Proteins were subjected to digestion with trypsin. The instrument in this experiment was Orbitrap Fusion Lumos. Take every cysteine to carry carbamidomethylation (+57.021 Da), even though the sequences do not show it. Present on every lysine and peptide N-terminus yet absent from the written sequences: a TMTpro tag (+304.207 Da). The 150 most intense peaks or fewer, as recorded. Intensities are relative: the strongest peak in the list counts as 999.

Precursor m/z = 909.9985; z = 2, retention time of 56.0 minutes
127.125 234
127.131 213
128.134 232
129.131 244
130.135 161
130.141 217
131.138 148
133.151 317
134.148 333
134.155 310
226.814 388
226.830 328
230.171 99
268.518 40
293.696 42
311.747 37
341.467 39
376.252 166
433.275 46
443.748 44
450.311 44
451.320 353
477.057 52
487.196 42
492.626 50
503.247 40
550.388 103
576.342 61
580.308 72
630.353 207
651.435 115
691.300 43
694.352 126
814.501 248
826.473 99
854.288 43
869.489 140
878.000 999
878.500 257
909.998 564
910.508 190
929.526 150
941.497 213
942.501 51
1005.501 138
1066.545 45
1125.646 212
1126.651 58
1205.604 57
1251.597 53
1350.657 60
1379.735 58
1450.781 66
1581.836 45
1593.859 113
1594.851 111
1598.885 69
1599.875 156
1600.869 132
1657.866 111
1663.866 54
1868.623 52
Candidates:
1. AGM[+15.9949]NPVDYTVK (prob. 99%)
Calculated monoisotopic mass: 1817.9843 Da | Explained intensity: 73% | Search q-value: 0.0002 | Neutral mass: 1817.982 Da | Order not shown by the fragments: P5-V6
Labelled peaks: 127.125 [reporter], 127.131 [reporter], 128.134 [reporter], 129.131 [reporter], 130.135 [reporter], 130.141 [reporter], 131.138 [reporter], 133.151 [reporter], 134.148 [reporter], 134.155 [reporter], 376.252 [b1], 433.275 [b2], 451.320 [y1], 550.388 [y2], 580.308 [b3], 630.353 [b4-CH4SO], 651.435 [y3], 694.352 [b4], 814.501 [y4], 826.473 [b6-CH4SO], 878.000 [precursor-CH4SO 2+], 878.500 [precursor-CH4SO 2+ M+1], 909.998 [precursor 2+], 910.508 [precursor 2+ M+1], 929.526 [y5], 941.497 [b7-CH4SO], 942.501 [b7-CH4SO M+1], 1005.501 [b7], 1125.646 [y7], 1126.651 [y7 M+1], 1205.604 [b9-CH4SO], 1251.597 [b9-H2O], 1350.657 [b10-H2O]